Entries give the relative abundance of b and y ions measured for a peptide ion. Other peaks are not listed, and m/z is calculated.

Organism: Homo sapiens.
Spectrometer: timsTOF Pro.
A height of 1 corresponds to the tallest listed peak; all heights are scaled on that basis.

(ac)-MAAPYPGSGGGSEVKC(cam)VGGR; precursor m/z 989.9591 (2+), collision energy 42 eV
(673.301, 0.583) b(6);
(817.355, 1.000) b(8);
(991.499, 0.286) y(9);
(1048.520, 0.758) y(10);
(1075.451, 0.835) b(12);
(1105.542, 0.242) y(11)

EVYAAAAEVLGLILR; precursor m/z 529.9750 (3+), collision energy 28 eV
(288.203, 0.750) y(2);
(392.182, 0.448) b(3);
(401.287, 0.558) y(3);
(463.219, 0.704) b(4);
(534.256, 0.477) b(5);
(571.393, 0.965) y(5);
(605.293, 0.424) b(6);
(676.330, 0.634) b(7);
(684.477, 1.000) y(6);
(783.545, 0.796) y(7);
(805.373, 0.488) b(8);
(904.441, 0.180) b(9);
(983.625, 0.320) y(9);
(1054.662, 0.128) y(10)

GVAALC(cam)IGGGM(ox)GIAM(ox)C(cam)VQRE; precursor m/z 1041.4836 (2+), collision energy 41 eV
(412.255, 0.430) b(5);
(432.220, 0.586) y(3);
(572.286, 0.602) b(6);
(685.370, 0.070) b(7);
(742.392, 0.469) b(8);
(838.355, 0.555) y(6);
(856.435, 0.578) b(10);
(1022.476, 1.000) y(8);
(1397.597, 0.266) y(13)

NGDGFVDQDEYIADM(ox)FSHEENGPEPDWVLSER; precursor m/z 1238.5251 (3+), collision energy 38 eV
(491.188, 0.496) b(5);
(504.278, 0.984) y(4);
(897.408, 0.870) y(15)++;
(1001.505, 0.228) y(8);
(1077.412, 0.358) b(10);
(1130.548, 0.309) y(9);
(1145.490, 1.000) y(19)++;
(1240.475, 0.439) b(11);
(1243.988, 0.496) b(22)++

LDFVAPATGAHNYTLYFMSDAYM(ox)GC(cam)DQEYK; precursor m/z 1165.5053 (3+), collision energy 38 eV
(376.187, 1.000) b(3);
(475.255, 0.447) b(4);
(546.292, 0.545) b(5);
(567.277, 0.477) y(4);
(643.345, 0.447) b(6);
(741.779, 0.773) y(12)++;
(807.299, 0.712) y(13)++;
(867.928, 0.727) b(16)++;
(880.834, 0.697) y(14)++;
(899.356, 0.144) y(7);
(1046.392, 0.432) y(8);
(1108.012, 0.909) b(20)++;
(1209.455, 0.341) y(9);
(1357.654, 0.462) b(13);
(1395.519, 0.303) y(11);
(1593.170, 0.576) b(28)++

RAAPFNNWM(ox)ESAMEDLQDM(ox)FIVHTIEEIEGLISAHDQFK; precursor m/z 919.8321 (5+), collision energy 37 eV
(294.181, 0.525) y(2);
(386.198, 0.553) b(7)++;
(479.238, 0.630) b(8)++;
(537.267, 0.375) y(4);
(543.304, 0.292) b(5);
(617.277, 1.000) b(10)++;
(657.347, 0.918) b(6);
(660.793, 0.566) b(11)++;
(679.359, 0.717) y(12)++;
(771.390, 0.411) b(7);
(832.395, 0.274) y(7);
(915.468, 0.406) y(16)++;
(957.469, 0.320) b(8);
(983.997, 0.489) y(17)++